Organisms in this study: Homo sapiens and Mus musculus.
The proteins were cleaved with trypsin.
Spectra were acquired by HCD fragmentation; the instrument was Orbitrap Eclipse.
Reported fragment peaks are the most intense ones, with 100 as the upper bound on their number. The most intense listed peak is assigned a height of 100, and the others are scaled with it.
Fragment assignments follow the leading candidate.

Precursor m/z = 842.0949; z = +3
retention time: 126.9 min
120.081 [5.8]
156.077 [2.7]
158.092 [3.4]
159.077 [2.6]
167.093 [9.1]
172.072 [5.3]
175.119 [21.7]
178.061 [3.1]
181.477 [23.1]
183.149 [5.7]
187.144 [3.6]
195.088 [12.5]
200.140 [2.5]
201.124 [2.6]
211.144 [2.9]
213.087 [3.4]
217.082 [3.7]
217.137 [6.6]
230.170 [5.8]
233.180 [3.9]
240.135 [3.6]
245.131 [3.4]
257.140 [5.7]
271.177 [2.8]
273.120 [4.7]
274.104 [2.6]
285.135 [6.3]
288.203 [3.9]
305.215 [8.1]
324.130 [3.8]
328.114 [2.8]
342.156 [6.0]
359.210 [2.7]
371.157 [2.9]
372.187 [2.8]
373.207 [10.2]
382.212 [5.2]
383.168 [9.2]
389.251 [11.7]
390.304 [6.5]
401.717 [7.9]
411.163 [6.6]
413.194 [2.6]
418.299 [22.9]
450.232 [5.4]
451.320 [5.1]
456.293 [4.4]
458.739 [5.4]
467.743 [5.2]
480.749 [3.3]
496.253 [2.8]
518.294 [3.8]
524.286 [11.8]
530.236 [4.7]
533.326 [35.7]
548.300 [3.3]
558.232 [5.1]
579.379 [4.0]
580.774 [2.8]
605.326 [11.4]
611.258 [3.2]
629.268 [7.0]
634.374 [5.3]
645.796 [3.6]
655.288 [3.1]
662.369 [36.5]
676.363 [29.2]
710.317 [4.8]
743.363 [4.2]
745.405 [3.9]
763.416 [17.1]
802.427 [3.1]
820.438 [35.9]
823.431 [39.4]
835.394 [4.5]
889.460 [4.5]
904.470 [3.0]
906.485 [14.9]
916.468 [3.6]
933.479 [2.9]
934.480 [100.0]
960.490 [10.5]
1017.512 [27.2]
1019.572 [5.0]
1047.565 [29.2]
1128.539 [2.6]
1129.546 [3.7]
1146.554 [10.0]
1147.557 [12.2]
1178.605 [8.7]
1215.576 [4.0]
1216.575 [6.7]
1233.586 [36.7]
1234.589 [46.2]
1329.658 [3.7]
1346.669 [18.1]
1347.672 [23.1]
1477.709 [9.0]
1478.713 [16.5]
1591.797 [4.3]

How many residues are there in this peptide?
Residue count: 20.

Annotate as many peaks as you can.
934.480 [b(6)], 1234.589 [y(11) iso1], 823.431 [y(7)], 1233.586 [y(11)], 662.369 [b(3)], 820.438 [b(5)], 533.326 [b(2)], 676.363 [y(6)], 1047.565 [b(7)], 1017.512 [y(9)], 1347.672 [y(12) iso1], 418.299 [b(1)], 175.119 [y(1)], 1346.669 [y(12)], 763.416 [b(4)], 906.485 [a(6)], 195.088 [int GH], 1147.557 [y(10) iso1], 389.251 [y(3)], 605.326 [y(5)], 960.490 [y(8)], 1146.554 [y(10)], 167.093 [int GH-CO], 1477.709 [y(13)], 1178.605 [b(8)], 305.215 [whole tag], 217.137 [int LM-CO], 411.163 [int SEGH], 390.304 [a(1)], 285.135 [int HF], 342.156 [int GHF], 120.081 [immonium F], 257.140 [int HF-CO], 634.374 [a(3)], 172.072 [int GN], 1019.572 [a(7)], 273.120 [int TGN], 1215.576 [y(11)-H2O], 745.405 [b(4)-H2O], 288.203 [y(2)], 324.130 [int EGH], 518.294 [y(4)], 217.082 [int SE], 1129.546 [y(10)-H2O iso1], 916.468 [b(6)-H2O], 158.092 [y(1)-NH3], 245.131 [int LM], 480.749 [y(8)++], 802.427 [b(5)-H2O], 271.177 [y(2)-NH3], 274.104 [int SEG], 1128.539 [y(10)-H2O], 201.124 [int IS], 159.077 [int TG], 413.194 [int GHFA]

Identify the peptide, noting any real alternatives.
[TMTpro]-LDETGNLMISEGHFASETIR - 0.99

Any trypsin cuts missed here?
No, none.

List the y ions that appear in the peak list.
y1, y2, y3, y4, y5, y6, y7, y8, y9, y10, y11, y12 and y13.

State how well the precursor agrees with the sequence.
Against the calculated m/z of 842.0939, the error is +1.1 ppm.